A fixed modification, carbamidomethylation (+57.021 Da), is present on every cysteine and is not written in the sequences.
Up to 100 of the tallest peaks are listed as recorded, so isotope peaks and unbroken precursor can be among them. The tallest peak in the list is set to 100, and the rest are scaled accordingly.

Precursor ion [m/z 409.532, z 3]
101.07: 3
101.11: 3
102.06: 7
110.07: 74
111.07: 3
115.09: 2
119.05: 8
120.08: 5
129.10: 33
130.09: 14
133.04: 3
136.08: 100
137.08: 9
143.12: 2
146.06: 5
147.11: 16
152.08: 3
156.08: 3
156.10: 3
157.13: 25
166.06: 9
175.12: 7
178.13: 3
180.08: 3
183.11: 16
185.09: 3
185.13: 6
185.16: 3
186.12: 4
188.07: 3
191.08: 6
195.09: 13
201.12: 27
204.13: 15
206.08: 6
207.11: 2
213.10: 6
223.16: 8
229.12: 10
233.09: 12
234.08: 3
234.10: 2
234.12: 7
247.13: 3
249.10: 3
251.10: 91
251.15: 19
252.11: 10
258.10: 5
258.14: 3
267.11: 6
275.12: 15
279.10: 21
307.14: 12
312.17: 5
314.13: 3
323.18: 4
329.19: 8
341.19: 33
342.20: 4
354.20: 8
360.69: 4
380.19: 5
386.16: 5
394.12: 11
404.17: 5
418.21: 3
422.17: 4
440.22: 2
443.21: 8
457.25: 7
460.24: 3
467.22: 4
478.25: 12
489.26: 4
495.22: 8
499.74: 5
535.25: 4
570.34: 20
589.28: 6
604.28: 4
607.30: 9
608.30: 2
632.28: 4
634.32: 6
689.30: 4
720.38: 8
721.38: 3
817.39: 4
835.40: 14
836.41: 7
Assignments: imm. K at 101.11; imm. E at 102.06; imm. H at 110.07; imm. H 13C at 111.07; y1-H2O at 129.10; y1-NH3 at 130.09; imm. Y at 136.08; imm. Y 13C at 137.08; y1 at 147.11; y2-H2O at 186.12; a2 at 201.12; y2 at 204.13; b2 at 229.12; y3-H2O at 323.18; y3 at 341.19; y3 13C at 342.20; y6++ at 360.69; internal LEH at 380.19; internal EHH-H2O at 386.16; internal DYD at 394.12; internal EHH at 404.17; y7++ at 418.21; y4-H2O at 460.24; y4 at 478.25; internal DLEH at 495.22; y8++ at 499.74; y5-H2O at 589.28; y5 at 607.30; y5 13C at 608.30; y6 at 720.38; y6 13C at 721.38; y7-H2O at 817.39; y7 at 835.40; y7 13C at 836.41
Top candidate: LDYDLEHHGK
Chance of being right: 99%
Molecular formula: C54H79N15O18
Monoisotopic mass: 1225.5728 Da
Explained intensity: 50%
Backbone bonds with an ion: 8 of 9
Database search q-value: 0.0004
Source protein: Thiol proteinase inhibitor (KNG1, A0A5F5PUE2)
Position in protein: 481-490
Taxon: Equus caballus
Measured neutral mass: 1225.574 Da

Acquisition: Species: Equus caballus. Experimental condition: material: synovial fluid; extract: ProteoMiner depleted. The digesting enzyme was trypsin. The measurements were made on Q Exactive.